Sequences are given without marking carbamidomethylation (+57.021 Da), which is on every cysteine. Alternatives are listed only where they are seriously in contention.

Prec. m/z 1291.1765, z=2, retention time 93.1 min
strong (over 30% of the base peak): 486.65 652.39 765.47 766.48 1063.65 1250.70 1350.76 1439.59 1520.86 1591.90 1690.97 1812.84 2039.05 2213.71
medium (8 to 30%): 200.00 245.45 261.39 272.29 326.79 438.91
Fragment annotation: y5 (652.39); y6 +L (765.47); y9 +ANI (1063.65); y12 +TAD (1350.76); y14 +GI (1520.86); y15 +A (1591.90); y16 +V (1690.97); y19 +SCT (2039.05)
Suggested sequence: LSDNISCTVAGITADANILINHLR
Certainty: probable, 90%
Other possibilities: none close
Modified residues: only the fixed ones
Theoretical neutral mass: 2580.3330 Da
Error: +2.1 ppm
Share of listed intensity explained: 61%
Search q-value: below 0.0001
Order not fixed by the main ion series: L1-I5, S6-T8, G11-I12, T13-D15, A16-I18, I20-R24

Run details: Proteolysis was carried out with trypsin. Fragmentation technique: HCD.